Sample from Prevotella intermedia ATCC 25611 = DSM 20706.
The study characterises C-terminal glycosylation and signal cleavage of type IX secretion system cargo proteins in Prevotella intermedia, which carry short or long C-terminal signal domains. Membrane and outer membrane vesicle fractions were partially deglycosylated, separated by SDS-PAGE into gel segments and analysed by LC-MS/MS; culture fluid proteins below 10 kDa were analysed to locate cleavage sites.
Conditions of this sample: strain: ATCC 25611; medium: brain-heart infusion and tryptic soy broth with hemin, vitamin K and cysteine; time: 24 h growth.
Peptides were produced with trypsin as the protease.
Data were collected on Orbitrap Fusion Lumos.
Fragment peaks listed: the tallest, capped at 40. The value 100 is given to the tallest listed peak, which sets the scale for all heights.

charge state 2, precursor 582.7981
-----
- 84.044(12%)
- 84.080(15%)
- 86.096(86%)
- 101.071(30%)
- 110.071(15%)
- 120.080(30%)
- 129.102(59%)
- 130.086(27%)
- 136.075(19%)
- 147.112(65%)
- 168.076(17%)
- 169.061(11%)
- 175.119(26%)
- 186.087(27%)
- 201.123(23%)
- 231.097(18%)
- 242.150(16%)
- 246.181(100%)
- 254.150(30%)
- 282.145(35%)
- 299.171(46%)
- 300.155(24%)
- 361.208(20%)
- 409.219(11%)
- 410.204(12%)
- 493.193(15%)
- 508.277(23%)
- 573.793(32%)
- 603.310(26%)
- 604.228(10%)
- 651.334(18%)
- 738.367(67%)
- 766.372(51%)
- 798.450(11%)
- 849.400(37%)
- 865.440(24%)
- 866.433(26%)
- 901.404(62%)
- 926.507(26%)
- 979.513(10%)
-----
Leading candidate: QGLQSE(+14.02)FDVK (confidence 0.90)
Modifications: methylation on E6 | Molecular formula: C51H81N13O18 | Bond coverage: 8 of 9 | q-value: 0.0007 | Order not shown by the fragments: Q1-G2
What each peak is: 84.044 -> Imm-Q-NH3; 84.080 -> Imm-K-NH3; 86.096 -> Imm-L/I; 101.071 -> a1; 120.080 -> Imm-F; 129.102 -> y1-H2O; 130.086 -> y1-NH3; 147.112 -> y1; 168.076 -> b2-H2O; 169.061 -> b2-NH3; 186.087 -> b2; 231.097 -> internal SE(+14.02); 242.150 -> internal LQ; 246.181 -> y2; 282.145 -> b3-NH3; 299.171 -> b3; 361.208 -> y3; 409.219 -> b4-H2O; 410.204 -> b4-NH3; 493.193 -> internal SE(+14.02)FD; 508.277 -> y4; 573.793 -> precursor-H2O(2+); 651.334 -> y5; 738.367 -> y6; 849.400 -> y7-NH3; 901.404 -> b8-H2O; 979.513 -> y8